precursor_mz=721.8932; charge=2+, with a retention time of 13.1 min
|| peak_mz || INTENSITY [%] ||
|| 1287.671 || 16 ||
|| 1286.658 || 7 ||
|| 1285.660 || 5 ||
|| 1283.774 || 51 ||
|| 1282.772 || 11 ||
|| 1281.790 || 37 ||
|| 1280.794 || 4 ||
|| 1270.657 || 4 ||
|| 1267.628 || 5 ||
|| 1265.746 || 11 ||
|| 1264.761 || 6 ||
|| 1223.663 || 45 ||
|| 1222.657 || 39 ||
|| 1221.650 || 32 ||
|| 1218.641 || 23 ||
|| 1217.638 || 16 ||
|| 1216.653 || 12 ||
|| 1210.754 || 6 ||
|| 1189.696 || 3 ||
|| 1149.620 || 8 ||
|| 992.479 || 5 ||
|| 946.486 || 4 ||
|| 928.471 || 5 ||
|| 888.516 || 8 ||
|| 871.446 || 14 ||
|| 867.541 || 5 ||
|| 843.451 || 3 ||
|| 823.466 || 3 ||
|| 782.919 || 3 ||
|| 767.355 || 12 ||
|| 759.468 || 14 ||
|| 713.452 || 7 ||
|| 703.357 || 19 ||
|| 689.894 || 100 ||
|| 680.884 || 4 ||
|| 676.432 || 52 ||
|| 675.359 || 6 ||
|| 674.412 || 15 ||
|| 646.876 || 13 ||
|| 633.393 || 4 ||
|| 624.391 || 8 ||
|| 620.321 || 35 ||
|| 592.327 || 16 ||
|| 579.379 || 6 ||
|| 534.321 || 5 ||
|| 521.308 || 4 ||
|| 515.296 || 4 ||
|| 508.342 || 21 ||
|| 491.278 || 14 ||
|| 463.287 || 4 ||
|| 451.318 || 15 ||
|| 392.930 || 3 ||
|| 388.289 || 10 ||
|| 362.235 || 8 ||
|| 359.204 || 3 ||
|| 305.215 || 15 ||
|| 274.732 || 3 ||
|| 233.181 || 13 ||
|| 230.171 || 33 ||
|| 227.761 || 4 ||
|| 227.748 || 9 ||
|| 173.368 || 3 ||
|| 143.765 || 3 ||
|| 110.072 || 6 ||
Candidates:
#1 [+304.2071]-GEEM[+15.9949]PAGK[+304.2071]	firm
Modified residues: a TMTpro tag on the N-terminus, oxidation on M4 and a TMTpro tag on K8
Elemental formula: C49[13C]14H105N11[15N]4O20S
Monoisotopic mass: 1441.7732 Da
Precursor error: -0.9 ppm
Explained intensity: 41%
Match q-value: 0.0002
Source protein: RNA exonuclease 4 (REXO4, Q9GZR2)
Organism: Homo sapiens
Observed mass: 1441.772 Da
Order not shown by the fragments: none
Peak annotations: 305.215 cleaved tag | 362.235 b1 | 451.318 y1 | 463.287 a2 | 491.278 b2 | 508.342 y2 | 579.379 y3 | 592.327 a3 | 620.321 b3 | 676.432 y4 | 689.894 p-CH4SO++ | 703.357 b4-CH4SO | 759.468 y5-CH4SO | 767.355 b4 | 823.466 y5 | 871.446 b6-CH4SO | 888.516 y6-CH4SO | 928.471 b7-CH4SO

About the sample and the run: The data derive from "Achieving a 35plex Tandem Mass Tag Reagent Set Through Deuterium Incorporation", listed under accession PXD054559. Sampled organism(s): Homo sapiens. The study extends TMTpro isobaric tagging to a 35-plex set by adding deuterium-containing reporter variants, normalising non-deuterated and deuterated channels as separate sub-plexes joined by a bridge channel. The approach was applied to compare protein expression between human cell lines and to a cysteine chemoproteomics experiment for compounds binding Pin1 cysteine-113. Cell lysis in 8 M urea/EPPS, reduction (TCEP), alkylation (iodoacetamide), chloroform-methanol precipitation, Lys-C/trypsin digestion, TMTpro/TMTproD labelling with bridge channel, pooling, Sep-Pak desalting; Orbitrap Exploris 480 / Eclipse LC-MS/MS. The sample: material: cells. The digestion used trypsin. Fragmentation = HCD.